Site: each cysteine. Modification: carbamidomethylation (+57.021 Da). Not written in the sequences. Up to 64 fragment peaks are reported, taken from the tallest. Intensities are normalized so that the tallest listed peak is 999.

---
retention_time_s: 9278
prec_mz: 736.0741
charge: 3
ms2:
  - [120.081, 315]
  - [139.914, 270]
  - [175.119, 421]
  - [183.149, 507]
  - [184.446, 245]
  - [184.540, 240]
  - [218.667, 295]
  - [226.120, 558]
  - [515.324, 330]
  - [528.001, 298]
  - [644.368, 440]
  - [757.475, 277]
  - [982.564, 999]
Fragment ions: {"y1": 175.119, "y4": 515.324, "y5": 644.368, "y9": 982.564, "internal PGA": 226.120}
Ranking:
* LEATQTEGLAPLPGAIELINR | 0.60

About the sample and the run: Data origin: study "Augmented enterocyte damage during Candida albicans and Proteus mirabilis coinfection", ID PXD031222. The study covers Candida albicans and Proteus mirabilis HI4320. Sample conditions: strain: HI4320; medium: KBM cell culture medium; treatment: none (unconditioned medium); time: 5 h. Peptides were generated by digestion with trypsin. MS/MS acquired on Q Exactive HF.